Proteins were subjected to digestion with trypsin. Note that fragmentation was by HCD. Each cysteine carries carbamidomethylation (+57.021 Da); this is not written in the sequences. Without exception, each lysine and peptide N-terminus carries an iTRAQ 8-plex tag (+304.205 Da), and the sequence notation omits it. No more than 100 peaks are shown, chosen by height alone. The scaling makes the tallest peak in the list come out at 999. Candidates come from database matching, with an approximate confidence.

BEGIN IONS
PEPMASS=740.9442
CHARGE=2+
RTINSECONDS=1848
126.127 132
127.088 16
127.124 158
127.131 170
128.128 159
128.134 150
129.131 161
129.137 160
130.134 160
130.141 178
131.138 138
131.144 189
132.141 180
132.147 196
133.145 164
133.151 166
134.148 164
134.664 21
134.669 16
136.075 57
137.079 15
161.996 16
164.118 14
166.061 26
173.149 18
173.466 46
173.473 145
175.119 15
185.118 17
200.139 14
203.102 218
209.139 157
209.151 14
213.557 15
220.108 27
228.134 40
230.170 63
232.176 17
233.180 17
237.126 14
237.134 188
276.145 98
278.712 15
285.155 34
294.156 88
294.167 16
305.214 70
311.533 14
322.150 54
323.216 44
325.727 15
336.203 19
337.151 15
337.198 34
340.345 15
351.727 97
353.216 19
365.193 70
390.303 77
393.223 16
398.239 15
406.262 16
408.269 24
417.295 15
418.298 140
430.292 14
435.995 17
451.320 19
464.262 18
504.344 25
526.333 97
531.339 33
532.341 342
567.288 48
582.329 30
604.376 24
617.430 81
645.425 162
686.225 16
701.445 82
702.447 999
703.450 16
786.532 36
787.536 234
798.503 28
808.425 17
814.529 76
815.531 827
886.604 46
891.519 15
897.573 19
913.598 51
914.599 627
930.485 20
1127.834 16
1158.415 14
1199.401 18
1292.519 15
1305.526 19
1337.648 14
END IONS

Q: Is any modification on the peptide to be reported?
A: No reportable modification.

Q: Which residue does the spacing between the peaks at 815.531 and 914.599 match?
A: The match is valine (V): gap 99.068, residue mass 99.068.

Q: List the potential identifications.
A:
1) LNIGIVHVGAPS: secure

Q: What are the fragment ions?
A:
702.447: b4
815.531: b5
914.599: b6
532.341: b2
787.536: a5
203.102: y2
237.134: int(VH)
645.425: b3
209.139: int(VH-CO)
418.298: b1
526.333: b7 2+
294.156: int(HVG)
617.430: a3
390.303: a1
305.214: tag ion
365.193: int(HVGA)
567.288: y6
886.604: a6
228.134: int(NI)
285.155: int(NIG)
798.503: b5-NH3
504.344: a2
604.376: b9 2+
336.203: int(VHV)
897.573: b6-NH3
393.223: int(VHVG)
703.450: b4 isotope
398.239: int(NIGI)
200.139: int(NI-CO)

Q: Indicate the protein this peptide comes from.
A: ATP-dependent 6-phosphofructokinase subunit alpha (PFK1, P16861), residues 594 to 605.

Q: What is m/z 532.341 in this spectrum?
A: The peak at m/z 532.341 comes from b2, that is, the first 2 residues (LN), charge 1+.

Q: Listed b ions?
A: b1, b2, b3, b4, b5, b6, b7 and b9.

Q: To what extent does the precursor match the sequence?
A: theoretical_mz=740.9431; error=+1.5 ppm.